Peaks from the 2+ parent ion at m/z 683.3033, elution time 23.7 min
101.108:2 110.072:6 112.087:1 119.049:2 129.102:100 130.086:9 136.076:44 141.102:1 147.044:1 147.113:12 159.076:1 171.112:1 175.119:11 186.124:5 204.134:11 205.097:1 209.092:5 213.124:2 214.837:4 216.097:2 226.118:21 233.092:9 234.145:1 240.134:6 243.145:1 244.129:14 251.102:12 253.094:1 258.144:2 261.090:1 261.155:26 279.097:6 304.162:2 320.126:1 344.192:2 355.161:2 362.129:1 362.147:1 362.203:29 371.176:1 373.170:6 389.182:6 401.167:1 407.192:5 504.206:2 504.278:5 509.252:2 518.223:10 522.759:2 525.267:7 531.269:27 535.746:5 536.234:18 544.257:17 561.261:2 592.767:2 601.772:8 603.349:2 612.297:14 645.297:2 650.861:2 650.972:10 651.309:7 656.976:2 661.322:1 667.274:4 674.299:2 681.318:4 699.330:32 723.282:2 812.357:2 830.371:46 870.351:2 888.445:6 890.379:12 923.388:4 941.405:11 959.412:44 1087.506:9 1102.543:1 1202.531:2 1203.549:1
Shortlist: {"YDKEMSSYTGGK": 0.99}
Mods: none
Chemical formula: C58H88N14O22S
Bond coverage: 11 of 11
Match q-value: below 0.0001
Precursor neutral mass: 1364.592 Da
Order not fixed by the main ion series: none
Ion assignments: {"101.108": "immonium K", "129.102": "y1-H2O", "130.086": "y1-NH3", "136.076": "immonium Y", "147.113": "y1", "159.076": "internal-TG", "186.124": "y2-H2O", "204.134": "y2", "216.097": "internal-TGG", "240.134": "internal-KE-H2O", "243.145": "y3-H2O", "244.129": "y3-NH3", "251.102": "a2", "258.144": "internal-KE", "261.090": "b2-H2O", "261.155": "y3", "279.097": "b2", "344.192": "y4-H2O", "355.161": "internal-DKE-H2O", "362.203": "y4", "373.170": "internal-DKE", "389.182": "b3-H2O", "407.192": "b3", "518.223": "b4-H2O", "525.267": "y5", "535.746": "y10-NH3²⁺", "536.234": "b4", "544.257": "y10²⁺", "592.767": "y11-H2O²⁺", "601.772": "y11²⁺", "612.297": "y6", "667.274": "b5", "674.299": "precursor-H2O²⁺", "681.318": "y7-H2O", "699.330": "y7", "812.357": "y8-H2O", "830.371": "y8", "941.405": "y9-H2O", "959.412": "y9", "1087.506": "y10", "1202.531": "y11"}

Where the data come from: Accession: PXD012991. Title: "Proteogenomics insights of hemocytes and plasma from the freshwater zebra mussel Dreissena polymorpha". The sample comes from Dreissena polymorpha. Proteogenomic study of zebra mussel hemolymph combining RNA-seq-derived protein databases with shotgun proteomics to discover immune proteins in hemocytes and plasma. Four hemolymph-derived protein samples were analysed. The protein sample was treated with trypsin for digestion. Data were collected on Q Exactive.